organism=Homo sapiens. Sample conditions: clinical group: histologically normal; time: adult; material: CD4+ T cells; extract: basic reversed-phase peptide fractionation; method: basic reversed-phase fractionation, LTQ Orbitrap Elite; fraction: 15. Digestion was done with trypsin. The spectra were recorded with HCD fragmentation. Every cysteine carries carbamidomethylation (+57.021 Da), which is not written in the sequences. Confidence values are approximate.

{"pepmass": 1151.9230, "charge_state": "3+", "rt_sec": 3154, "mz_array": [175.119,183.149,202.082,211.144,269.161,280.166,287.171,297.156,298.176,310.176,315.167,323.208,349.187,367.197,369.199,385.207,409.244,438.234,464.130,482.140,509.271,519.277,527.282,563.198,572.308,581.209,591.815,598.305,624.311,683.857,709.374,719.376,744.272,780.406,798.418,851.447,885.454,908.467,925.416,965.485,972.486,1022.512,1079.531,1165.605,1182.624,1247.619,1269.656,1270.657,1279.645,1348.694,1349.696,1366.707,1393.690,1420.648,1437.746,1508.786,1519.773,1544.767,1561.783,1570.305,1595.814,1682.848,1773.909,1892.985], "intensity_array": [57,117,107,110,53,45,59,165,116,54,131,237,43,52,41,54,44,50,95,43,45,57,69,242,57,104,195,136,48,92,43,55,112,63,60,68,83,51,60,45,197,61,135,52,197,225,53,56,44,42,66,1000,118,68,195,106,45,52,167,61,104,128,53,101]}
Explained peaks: y1 (175.119); y3 (369.199); y6 (598.305); y8 (798.418); y9 (885.454); y10 (972.486); y12 (1182.624); y12++ (591.815); y13 (1269.656); y14 (1366.707); y14++ (683.857); y15 (1437.746); y15++ (719.376); y16 (1508.786); y17 (1595.814); y18 (1682.848); y20 (1892.985); y35++ (1570.305); b2 (202.082); b3 (315.167); b5 (509.271); b12 (1165.605); b14 (1279.645); b16 (1393.690); b18 (1561.783); y8-H2O (780.406); y14-H2O (1348.694); b3-H2O (297.156); b9-NH3++ (438.234); b18-NH3 (1544.767); a3 (287.171); LP-CO internal (183.149); LP internal (211.144); SLP-H2O internal (280.166); SLP internal (298.176); PPK internal (323.208); PLSS internal (385.207); PLSSAA internal (527.282); y13 M+1 (1270.657); y14-H2O M+1 (1349.696)
Top candidate: (carb)-ASLPPKPGTMAAGGGGPAPLSSAAPSPLSSSLGTAGHR
Estimated probability: 0.99
Could also be: none close
PTMs: carbamylation on the N-terminus
Cleavages seen: 20 of 37
Measured neutral mass: 3452.747 Da
Residues the ladder does not order: A1-S2, K6-A12, P17-A18, P19-L20, P27-L28, S31-L32, G33-A35, G36-H37